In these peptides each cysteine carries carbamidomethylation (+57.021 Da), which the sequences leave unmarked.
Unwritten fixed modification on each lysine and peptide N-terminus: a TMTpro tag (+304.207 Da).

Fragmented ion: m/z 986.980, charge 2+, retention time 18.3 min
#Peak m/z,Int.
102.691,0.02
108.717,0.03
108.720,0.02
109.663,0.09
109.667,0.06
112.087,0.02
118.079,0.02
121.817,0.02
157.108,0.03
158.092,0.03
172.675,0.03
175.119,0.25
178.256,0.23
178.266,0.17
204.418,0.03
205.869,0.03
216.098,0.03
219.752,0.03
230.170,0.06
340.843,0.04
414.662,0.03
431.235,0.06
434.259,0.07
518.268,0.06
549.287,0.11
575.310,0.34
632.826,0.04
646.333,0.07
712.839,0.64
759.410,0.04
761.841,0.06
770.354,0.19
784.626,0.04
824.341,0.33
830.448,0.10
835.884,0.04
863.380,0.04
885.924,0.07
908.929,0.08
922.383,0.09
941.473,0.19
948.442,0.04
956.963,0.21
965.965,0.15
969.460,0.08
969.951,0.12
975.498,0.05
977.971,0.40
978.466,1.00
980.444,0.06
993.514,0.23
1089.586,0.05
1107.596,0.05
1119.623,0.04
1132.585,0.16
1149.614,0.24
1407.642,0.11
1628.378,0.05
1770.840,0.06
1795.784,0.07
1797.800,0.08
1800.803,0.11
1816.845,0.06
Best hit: EDCDRYALQSQQR, confident
Monoisotopic mass: 1971.9393 Da | Share of listed intensity explained: 65% | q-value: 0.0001 | From protein: 3-ketoacyl-CoA thiolase, mitochondrial (Acaa2, Q8BWT1) | Taxon: Mus musculus | Precursor neutral mass: 1971.945 Da | Residues whose order the peaks leave open: none
Labelled peaks: 175.119 y1 +R | 431.235 y3 +QQ | 518.268 y4 +S | 646.333 y5 +Q | 759.410 y6 +L | 830.448 y7 +A | 993.514 y8 +Y | 1149.614 y9 +R | 575.310 y9 2+ | 632.826 y10 2+ +D | 712.839 y11 2+ +C | 770.354 y12 2+ +D | 434.259 b1 +E | 549.287 b2 +D | 824.341 b4 +CD | 980.444 b5 +R | 835.884 b11 2+ | 157.108 y1-H2O | 158.092 y1-NH3 | 975.498 y8-H2O | 1132.585 y9-NH3 | 1407.642 y11-NH3 | 761.841 y12-NH3 2+ | 977.971 parent-H2O 2+ | 978.466 parent-NH3 2+ | 216.098 QS internal | 112.087 imm R-NH3

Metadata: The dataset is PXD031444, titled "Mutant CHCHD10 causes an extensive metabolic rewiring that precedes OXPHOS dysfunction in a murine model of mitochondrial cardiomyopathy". Material from Mus musculus was analysed. Experimental condition: material: heart. Proteolytic enzyme: trypsin. Tandem mass spectra were obtained on Orbitrap Fusion Lumos by means of HCD fragmentation.